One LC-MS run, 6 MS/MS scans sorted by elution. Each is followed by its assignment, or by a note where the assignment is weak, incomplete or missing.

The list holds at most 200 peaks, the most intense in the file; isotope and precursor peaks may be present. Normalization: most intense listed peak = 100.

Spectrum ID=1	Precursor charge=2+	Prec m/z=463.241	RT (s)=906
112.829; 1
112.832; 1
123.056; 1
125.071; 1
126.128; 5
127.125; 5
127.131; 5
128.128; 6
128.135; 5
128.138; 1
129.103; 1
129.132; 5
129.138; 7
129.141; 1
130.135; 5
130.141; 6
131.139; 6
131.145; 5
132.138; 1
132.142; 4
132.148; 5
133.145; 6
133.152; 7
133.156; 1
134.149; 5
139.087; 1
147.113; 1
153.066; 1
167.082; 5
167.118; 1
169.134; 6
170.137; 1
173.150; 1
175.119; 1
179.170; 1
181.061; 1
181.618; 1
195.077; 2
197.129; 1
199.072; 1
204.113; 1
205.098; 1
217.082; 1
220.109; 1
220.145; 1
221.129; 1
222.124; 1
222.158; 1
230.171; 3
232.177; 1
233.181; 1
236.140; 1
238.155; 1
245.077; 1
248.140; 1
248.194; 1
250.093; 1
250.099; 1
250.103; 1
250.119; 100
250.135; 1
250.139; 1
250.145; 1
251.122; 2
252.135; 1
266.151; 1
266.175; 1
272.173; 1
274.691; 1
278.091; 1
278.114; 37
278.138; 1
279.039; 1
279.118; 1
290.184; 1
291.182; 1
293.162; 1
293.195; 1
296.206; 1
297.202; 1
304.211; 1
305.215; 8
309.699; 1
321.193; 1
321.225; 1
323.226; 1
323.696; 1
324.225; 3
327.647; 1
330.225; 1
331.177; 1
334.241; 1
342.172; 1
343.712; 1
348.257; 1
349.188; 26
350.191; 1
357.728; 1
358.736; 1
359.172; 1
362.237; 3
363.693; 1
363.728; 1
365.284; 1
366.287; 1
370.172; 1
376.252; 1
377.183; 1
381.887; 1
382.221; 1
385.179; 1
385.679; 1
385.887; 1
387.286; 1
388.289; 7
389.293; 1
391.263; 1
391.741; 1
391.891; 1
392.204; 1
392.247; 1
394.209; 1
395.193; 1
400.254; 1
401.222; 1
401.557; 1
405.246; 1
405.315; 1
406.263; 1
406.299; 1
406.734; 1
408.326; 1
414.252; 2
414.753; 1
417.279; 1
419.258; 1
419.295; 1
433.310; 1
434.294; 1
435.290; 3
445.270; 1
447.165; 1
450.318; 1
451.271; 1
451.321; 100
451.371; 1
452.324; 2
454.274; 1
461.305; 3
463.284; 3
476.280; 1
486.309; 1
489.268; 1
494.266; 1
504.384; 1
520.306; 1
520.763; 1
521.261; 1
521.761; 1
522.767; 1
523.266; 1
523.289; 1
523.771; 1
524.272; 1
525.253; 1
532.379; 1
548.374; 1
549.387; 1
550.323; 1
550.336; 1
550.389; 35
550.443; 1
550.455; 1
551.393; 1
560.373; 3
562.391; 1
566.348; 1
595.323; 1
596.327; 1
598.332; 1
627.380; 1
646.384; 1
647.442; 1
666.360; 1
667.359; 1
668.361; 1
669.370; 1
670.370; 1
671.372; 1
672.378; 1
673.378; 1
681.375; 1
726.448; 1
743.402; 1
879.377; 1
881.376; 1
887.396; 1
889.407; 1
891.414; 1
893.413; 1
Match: no peptide assigned

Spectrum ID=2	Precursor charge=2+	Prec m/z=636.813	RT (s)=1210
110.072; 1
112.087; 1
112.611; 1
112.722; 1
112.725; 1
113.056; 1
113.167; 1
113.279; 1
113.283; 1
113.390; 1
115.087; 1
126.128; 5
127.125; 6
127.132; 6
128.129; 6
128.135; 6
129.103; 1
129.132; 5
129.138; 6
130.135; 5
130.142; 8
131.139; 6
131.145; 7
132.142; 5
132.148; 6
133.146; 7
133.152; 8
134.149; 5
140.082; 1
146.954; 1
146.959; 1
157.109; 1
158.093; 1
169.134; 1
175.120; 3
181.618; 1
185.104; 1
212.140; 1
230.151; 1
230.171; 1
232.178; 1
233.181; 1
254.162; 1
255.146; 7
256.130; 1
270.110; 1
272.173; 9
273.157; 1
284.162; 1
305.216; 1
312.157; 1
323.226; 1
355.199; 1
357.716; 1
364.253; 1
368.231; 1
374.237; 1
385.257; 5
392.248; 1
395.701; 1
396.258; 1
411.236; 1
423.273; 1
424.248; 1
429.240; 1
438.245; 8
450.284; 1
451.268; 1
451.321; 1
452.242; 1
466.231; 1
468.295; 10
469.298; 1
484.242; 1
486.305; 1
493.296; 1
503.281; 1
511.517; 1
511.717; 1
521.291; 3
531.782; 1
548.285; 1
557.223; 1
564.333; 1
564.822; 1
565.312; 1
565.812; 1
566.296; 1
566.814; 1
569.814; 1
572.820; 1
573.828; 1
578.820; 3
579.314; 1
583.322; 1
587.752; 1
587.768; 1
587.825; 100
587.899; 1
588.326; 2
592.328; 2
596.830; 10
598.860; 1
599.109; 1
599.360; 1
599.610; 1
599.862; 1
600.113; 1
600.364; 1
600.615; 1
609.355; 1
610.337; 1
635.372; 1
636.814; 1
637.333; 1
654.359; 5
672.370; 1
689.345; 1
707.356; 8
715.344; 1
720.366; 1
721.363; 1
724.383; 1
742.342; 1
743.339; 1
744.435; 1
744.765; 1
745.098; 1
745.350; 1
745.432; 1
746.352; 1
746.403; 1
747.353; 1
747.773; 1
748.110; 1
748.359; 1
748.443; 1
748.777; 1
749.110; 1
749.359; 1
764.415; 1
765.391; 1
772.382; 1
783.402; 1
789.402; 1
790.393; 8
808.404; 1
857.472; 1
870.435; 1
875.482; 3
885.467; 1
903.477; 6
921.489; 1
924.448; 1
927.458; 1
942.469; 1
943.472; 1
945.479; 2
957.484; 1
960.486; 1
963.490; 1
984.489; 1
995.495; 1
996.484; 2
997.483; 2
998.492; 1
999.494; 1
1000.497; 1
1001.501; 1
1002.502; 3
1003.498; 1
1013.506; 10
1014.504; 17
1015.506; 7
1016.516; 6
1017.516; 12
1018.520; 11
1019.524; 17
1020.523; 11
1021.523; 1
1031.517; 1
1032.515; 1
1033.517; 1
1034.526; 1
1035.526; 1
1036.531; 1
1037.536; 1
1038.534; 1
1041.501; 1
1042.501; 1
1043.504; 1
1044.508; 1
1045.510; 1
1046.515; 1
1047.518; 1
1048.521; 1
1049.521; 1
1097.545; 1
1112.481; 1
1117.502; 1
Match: [TMTpro]-SEADT[Phospho]LPR (0.99)
Fragment ions:
imm. R-NH3	112.087
reporter	126.128
reporter	127.125
reporter	127.132
reporter	128.129
reporter	128.135
reporter	129.132
reporter	129.138
reporter	130.135
reporter	130.142
reporter	131.139
reporter	131.145
reporter	132.142
reporter	132.148
reporter	133.146
reporter	133.152
reporter	134.149
y1-H2O	157.109
y1-NH3	158.093
y1	175.120
y2-H2O	254.162
y2-NH3	255.146
y2	272.173
intact tag	305.216
a1	364.253
y3-NH3	368.231
y3	385.257
b1	392.248
y4-H3PO4	468.295
y4-H3PO4 M+1	469.298
a2	493.296
b2-H2O	503.281
b2	521.291
a3	564.333
y5-H3PO4	583.322
precursor-H3PO4²⁺	587.825
precursor-H3PO4²⁺ M+1	588.326
b3	592.328
precursor²⁺	636.814
y6-H3PO4	654.359
b4-H2O	689.345
b4	707.356
y7-H3PO4	783.402
b5-H3PO4	790.393
b6-H3PO4	903.477

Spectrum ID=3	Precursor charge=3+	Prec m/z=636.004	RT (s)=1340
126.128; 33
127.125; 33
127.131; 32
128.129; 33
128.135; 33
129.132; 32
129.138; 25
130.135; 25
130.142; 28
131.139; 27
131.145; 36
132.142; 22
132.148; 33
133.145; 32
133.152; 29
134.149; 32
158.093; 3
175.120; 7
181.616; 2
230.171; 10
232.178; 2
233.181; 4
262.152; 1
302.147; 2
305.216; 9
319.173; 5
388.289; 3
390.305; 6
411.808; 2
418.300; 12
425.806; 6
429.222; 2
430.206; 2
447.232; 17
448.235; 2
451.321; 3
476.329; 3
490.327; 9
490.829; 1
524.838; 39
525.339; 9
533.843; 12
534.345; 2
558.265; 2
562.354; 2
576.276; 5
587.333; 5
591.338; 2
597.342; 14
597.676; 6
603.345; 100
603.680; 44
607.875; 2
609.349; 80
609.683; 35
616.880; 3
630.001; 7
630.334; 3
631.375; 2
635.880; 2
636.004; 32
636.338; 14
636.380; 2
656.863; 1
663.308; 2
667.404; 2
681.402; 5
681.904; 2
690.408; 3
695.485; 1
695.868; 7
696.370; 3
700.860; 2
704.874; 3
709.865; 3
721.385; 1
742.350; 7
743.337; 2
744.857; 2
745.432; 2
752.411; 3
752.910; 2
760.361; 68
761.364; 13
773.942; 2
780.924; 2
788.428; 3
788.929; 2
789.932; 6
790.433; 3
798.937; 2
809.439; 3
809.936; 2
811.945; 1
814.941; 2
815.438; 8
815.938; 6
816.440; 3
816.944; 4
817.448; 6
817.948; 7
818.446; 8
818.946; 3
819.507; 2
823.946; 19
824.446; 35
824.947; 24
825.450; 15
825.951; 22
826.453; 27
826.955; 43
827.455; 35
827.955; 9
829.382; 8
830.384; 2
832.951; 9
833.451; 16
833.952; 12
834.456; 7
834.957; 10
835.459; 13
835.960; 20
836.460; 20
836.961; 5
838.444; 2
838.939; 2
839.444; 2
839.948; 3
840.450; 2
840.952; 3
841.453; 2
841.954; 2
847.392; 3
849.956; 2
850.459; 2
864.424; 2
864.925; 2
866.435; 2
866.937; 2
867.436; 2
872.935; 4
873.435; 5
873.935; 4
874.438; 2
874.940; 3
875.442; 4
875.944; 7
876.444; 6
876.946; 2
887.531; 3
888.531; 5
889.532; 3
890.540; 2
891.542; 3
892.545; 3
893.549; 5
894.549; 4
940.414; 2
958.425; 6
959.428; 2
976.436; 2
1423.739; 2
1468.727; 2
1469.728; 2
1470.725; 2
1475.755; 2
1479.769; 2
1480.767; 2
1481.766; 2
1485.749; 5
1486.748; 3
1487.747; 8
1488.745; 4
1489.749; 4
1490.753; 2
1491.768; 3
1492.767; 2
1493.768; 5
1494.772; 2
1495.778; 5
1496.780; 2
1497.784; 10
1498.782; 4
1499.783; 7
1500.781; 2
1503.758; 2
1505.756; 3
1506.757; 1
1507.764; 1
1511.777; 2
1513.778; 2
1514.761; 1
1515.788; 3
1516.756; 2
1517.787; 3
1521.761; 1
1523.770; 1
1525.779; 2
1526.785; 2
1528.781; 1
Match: [TMTpro]-IK[TMTpro]ES[Phospho]PSEQGSR (0.99)
Fragment ions:
reporter	126.128
reporter	127.125
reporter	127.131
reporter	128.129
reporter	128.135
reporter	129.132
reporter	129.138
reporter	130.135
reporter	130.142
reporter	131.139
reporter	131.145
reporter	132.142
reporter	132.148
reporter	133.145
reporter	133.152
reporter	134.149
y1-NH3	158.093
y1	175.120
y2	262.152
y3-NH3	302.147
intact tag	305.216
y3	319.173
a1	390.305
b1	418.300
b2²⁺	425.806
y4-H2O	429.222
y4-NH3	430.206
y4	447.232
y4 M+1	448.235
b3²⁺	490.327
b3²⁺ M+1	490.829
b4-H3PO4²⁺	524.838
b4-H3PO4²⁺ M+1	525.339
y5-H2O	558.265
internal K[TMTpro]E	562.354
y5	576.276
precursor-H3PO4³⁺	603.345
precursor-H3PO4³⁺ M+1	603.680
b6-H3PO4²⁺	616.880
precursor-H2O³⁺	630.001
precursor-H2O³⁺ M+1	630.334
precursor³⁺	636.004
precursor³⁺ M+1	636.338
b6-H2O²⁺	656.863
y6	663.308
b7-H3PO4²⁺	681.402
b7-H3PO4²⁺ M+1	681.904
y10-H3PO4²⁺	695.868
y10-H3PO4²⁺ M+1	696.370
b7-H2O²⁺	721.385
y7-H2O	742.350
y7-NH3	743.337
y10²⁺	744.857
b8-H3PO4²⁺	745.432
y7	760.361
y7 M+1	761.364
b9-H3PO4²⁺	773.942
y8-H3PO4	829.382
y8-H3PO4 M+1	830.384
y9-H3PO4	958.425
y9-H3PO4 M+1	959.428

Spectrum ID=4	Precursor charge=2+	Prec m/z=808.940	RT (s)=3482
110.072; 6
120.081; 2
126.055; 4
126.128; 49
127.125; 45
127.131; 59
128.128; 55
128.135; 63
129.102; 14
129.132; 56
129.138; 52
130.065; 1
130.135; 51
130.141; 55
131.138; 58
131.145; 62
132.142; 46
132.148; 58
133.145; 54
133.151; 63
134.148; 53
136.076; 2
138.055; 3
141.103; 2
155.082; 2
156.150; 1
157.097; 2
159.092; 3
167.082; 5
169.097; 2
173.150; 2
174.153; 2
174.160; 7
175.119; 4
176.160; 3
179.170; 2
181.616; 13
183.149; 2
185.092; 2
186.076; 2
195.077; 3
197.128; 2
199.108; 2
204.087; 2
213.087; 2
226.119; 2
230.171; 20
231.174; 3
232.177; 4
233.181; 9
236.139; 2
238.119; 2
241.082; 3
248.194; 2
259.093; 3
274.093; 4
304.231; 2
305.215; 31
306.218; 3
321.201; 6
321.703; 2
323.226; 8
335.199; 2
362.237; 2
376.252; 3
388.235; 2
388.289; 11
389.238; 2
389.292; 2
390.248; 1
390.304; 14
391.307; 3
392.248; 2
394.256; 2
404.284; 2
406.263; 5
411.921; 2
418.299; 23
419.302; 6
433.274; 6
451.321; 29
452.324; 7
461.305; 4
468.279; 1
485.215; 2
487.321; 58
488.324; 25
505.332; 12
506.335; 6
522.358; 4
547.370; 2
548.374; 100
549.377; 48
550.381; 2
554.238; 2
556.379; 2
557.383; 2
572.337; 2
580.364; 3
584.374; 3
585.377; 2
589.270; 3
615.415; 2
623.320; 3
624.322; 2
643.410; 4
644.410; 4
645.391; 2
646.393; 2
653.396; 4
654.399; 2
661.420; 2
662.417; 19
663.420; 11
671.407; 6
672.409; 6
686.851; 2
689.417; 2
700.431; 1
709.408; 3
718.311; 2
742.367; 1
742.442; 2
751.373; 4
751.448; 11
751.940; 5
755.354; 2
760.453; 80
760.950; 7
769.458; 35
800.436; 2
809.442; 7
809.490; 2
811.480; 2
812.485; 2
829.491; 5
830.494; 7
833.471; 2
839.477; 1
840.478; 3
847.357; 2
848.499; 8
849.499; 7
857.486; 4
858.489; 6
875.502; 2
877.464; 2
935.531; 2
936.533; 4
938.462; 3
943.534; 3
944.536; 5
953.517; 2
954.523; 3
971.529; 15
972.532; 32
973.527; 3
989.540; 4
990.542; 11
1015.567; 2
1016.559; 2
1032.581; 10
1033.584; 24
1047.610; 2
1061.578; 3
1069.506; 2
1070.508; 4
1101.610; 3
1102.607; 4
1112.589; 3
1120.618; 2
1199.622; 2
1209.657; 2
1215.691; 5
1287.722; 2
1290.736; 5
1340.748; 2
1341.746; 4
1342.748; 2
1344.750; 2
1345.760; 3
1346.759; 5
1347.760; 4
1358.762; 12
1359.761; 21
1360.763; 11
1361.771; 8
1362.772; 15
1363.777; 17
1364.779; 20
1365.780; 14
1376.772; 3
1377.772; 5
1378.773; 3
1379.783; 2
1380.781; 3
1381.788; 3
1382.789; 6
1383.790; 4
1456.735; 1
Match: [TMTpro]-LS[Phospho]PSWNPK[TMTpro] (0.95)
Fragment ions:
reporter	126.128
reporter	127.125
reporter	127.131
reporter	128.128
reporter	128.135
reporter	129.132
reporter	129.138
reporter	130.135
reporter	130.141
reporter	131.138
reporter	131.145
reporter	132.142
reporter	132.148
reporter	133.145
reporter	133.151
reporter	134.148
imm. W	159.092
intact tag	305.215
intact tag M+1	306.218
a1	390.304
a1 M+1	391.307
b1	418.299
b1 M+1	419.302
y1	451.321
y1 M+1	452.324
internal PSWN	485.215
b2-H3PO4	487.321
b2-H3PO4 M+1	488.324
y2	548.374
y2 M+1	549.377
y2 M+2	550.381
b3-H3PO4	584.374
b3-H3PO4 M+1	585.377
y3-H2O	644.410
y3-NH3	645.391
y3-NH3 M+1	646.393
y3	662.417
y3 M+1	663.420
b4-H3PO4	671.407
b4-H2O	751.373
y4	848.499
y4 M+1	849.499
b5-H3PO4	857.486
y5	935.531
b6-H3PO4	971.529
y6	1032.581
b6	1069.506
y7-H3PO4	1101.610

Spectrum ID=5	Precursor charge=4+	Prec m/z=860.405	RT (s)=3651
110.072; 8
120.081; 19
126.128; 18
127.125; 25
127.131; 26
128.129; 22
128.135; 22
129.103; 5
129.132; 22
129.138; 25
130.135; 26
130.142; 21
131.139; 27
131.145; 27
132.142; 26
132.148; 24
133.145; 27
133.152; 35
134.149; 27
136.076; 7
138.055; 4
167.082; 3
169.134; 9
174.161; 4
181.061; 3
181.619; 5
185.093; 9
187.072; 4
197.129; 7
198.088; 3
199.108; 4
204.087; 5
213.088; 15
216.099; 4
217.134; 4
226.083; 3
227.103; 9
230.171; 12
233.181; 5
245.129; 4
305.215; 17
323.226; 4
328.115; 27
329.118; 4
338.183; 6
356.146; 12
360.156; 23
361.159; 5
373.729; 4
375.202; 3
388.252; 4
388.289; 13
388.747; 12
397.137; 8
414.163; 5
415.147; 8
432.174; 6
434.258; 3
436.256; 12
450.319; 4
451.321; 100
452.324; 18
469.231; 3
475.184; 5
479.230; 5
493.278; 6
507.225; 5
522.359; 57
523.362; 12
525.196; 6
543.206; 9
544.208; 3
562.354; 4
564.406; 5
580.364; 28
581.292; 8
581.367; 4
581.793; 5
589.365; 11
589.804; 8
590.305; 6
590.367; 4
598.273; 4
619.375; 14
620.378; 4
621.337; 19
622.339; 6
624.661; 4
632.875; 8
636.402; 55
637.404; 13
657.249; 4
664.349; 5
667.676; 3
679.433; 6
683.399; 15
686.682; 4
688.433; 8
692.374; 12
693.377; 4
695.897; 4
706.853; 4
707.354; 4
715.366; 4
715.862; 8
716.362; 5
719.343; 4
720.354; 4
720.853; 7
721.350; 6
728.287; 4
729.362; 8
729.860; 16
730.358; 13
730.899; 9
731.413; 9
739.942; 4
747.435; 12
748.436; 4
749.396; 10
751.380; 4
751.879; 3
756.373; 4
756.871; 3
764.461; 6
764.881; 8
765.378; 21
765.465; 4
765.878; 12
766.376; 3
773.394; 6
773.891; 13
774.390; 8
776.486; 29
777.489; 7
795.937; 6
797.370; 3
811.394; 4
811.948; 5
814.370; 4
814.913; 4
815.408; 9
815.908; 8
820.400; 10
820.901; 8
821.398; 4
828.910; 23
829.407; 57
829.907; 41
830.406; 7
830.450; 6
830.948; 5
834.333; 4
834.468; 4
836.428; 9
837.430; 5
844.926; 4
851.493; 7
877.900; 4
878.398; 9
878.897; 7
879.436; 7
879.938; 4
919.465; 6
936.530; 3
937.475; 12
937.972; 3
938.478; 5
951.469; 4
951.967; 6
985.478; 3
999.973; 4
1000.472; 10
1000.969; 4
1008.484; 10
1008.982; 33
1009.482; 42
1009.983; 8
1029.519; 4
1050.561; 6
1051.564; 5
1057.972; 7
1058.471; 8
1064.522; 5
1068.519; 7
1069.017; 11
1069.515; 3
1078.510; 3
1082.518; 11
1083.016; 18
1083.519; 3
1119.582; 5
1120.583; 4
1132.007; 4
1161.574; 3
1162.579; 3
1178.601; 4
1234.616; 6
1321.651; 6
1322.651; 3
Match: [TMTpro]-MGQAGSTISNS[Phospho]HAQPFDFPDDSQNAK[TMTpro] (0.60) or [TMTpro]-MGQAGSTIS[Phospho]NSHAQPFDFPDDSQNAK[TMTpro] (0.35)
Fragment ions, taking the likeliest candidate:
imm. H	110.072
imm. F	120.081
reporter	126.128
reporter	127.125
reporter	127.131
reporter	128.129
reporter	128.135
reporter	129.132
reporter	129.138
reporter	130.135
reporter	130.142
reporter	131.139
reporter	131.145
reporter	132.142
reporter	132.148
reporter	133.145
reporter	133.152
reporter	134.149
internal AGS-H2O	198.088
internal AGS	216.099
intact tag	305.215
internal PDD	328.115
internal PDD M+1	329.118
internal PFD	360.156
internal PFD M+1	361.159
internal PDDS	415.147
b1	436.256
y1	451.321
y1 M+1	452.324
internal DFPD	475.184
b2	493.278
internal PFDF	507.225
y2	522.359
y2 M+1	523.362
internal PDDSQ	543.206
internal PDDSQ M+1	544.208
y8-NH3²⁺	581.292
y8-NH3²⁺ M+1	581.793
y8²⁺	589.804
y8²⁺ M+1	590.305
y3-NH3	619.375
y3-NH3 M+1	620.378
b3	621.337
b3 M+1	622.339
y3	636.402
y3 M+1	637.404
internal PDDSQN	657.249
b4	692.374
b4 M+1	693.377
y10²⁺	720.853
y10²⁺ M+1	721.350
b12-H3PO4²⁺	729.362
y4-NH3	747.435
y4-NH3 M+1	748.436
b5	749.396
y4	764.461
b13-H3PO4²⁺	764.881
y4 M+1	765.465
b14-H3PO4²⁺	828.910
y5-NH3	834.468
b6	836.428
b6 M+1	837.430
y5	851.493
b14²⁺	877.900
b7-H2O	919.465
b7	937.475
b7 M+1	938.478
b17-H3PO4²⁺	1008.484
b8	1050.561
b8 M+1	1051.564
y7-NH3	1064.522
b9-H2O	1119.582
b9-H2O M+1	1120.583
y8-NH3	1161.574
y8-NH3 M+1	1162.579
y8	1178.601
b10-NH3	1234.616

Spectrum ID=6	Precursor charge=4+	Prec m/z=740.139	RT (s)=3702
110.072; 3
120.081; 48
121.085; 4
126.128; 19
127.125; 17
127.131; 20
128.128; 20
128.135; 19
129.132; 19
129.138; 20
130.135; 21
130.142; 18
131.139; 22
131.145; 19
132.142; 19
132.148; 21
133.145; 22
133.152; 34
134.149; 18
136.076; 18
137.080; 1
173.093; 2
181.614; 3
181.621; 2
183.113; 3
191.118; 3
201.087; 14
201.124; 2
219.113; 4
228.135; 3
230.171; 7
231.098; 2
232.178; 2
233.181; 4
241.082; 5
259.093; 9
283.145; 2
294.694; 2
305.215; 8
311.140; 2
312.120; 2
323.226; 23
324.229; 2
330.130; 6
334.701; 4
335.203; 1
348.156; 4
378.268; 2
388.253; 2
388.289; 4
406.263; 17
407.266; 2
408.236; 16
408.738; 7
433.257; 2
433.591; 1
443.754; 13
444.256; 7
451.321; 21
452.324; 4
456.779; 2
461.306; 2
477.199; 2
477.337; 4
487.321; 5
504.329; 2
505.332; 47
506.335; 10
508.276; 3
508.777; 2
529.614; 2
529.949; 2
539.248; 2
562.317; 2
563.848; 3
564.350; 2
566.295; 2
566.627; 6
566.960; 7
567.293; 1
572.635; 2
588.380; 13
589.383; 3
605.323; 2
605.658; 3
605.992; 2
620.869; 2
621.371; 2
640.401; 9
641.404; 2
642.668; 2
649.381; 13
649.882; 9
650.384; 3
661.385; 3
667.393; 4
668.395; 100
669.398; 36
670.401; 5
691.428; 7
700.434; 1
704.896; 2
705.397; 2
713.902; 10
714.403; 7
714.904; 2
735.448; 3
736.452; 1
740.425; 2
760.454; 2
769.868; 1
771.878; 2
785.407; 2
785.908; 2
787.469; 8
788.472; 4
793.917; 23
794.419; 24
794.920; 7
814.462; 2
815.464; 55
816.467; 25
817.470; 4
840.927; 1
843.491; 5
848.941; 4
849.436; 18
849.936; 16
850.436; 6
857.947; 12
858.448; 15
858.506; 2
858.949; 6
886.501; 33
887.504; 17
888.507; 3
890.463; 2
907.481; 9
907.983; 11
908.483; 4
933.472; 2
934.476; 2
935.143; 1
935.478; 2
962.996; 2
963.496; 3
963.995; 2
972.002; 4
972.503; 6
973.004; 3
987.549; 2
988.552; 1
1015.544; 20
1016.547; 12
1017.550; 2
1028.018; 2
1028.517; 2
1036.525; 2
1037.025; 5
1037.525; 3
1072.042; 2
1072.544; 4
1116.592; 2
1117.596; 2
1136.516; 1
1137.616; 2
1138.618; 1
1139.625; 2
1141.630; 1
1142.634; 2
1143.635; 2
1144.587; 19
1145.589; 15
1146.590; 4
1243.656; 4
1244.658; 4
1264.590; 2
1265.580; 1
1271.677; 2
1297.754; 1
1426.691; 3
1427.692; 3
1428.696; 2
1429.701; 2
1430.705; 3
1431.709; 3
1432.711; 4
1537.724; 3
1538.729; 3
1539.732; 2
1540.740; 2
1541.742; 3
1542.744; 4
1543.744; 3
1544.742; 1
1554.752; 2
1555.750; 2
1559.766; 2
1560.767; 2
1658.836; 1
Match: none found

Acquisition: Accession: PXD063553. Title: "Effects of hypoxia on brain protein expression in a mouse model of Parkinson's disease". Sample organism: Mus musculus. Experimental condition: strain: C57BL/6J; material: substantia nigra; extract: phosphopeptide enrichment (Fe-NTA); method: TMTpro multiplex, Orbitrap LC-MS/MS; mixed conditions: alpha-synuclein monomer or preformed fibril injection, normoxia (21% oxygen) or hypoxia (11% oxygen). Digest: trypsin. Acquired with HCD fragmentation.